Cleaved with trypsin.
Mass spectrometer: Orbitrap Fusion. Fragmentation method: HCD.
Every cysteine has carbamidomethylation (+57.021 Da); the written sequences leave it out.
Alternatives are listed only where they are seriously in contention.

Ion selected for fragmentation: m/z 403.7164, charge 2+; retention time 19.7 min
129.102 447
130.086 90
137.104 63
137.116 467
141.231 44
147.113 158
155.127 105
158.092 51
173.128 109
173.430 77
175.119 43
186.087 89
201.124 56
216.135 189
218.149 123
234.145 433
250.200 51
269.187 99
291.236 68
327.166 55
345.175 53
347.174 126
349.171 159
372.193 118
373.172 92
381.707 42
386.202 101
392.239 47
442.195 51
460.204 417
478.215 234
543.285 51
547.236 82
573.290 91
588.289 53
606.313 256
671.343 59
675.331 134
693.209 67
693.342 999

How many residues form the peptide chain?
Peptide length = 7 residues.

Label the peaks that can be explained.
147.113 (y1 +K), 234.145 (y2 +S), 349.171 (y3 +D), 478.215 (y4 +E), 606.313 (y5 +K), 693.342 (y6 +S), 347.174 (y6²⁺), 201.124 (b2 +IS), 573.290 (b5 +KED), 129.102 (y1-H2O), 130.086 (y1-NH3), 216.135 (y2-H2O), 460.204 (y4-H2O), 675.331 (y6-H2O), 173.128 (a2), 327.166 (SKE-H2O internal), 345.175 (SKE internal), 373.172 (KED internal)

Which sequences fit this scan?
ISKEDSK [99%]

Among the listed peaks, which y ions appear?
y1, y2, y3, y4, y5 and y6.

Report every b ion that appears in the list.
b2 and b5.